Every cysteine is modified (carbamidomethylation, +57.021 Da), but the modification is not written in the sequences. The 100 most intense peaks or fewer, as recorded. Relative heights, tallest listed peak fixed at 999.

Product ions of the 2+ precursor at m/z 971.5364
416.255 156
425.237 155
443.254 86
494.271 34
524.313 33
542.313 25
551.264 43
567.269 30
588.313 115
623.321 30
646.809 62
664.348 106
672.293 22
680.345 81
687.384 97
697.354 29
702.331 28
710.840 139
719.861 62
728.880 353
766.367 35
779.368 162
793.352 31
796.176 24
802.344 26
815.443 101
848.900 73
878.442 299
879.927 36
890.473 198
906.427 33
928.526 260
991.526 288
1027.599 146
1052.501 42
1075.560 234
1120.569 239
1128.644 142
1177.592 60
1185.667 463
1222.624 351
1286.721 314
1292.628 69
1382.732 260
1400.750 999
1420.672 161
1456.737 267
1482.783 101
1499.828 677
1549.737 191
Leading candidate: EVTIVNTGTVLQVGDGIAR (secure, 99%)
Modified residues: none
Molecular formula: C83H144N24O29
Precursor error: +2.6 ppm
Matched intensity: 45%
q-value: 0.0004
Taxon: Arabidopsis thaliana
Precursor neutral mass: 1941.058 Da
Residues the ladder does not order: E1-I4, G14-R19
Marked peaks: 1400.750: y14 | 1499.828: y15 | 1185.667: y12 | 1286.721: y13 | 928.526: y9 | 425.237: b4-H2O | 1027.599: y10 | 1128.644: y11 | 588.313: y6 | 815.443: y8 | 687.384: y7 | 443.254: b4 | 524.313: b5-H2O

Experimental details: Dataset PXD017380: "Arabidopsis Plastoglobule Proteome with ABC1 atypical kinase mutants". The sample analysed here came from Arabidopsis thaliana. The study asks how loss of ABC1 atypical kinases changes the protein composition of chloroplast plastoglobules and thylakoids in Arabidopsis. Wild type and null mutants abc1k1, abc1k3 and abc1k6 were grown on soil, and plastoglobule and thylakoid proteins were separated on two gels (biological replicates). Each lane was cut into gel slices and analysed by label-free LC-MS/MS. Recorded for this sample: strain: Col-0; time: 2.5 weeks growth; medium: soil, 16 hour photoperiod. The digest was prepared with trypsin. Spectra were acquired on Q Exactive.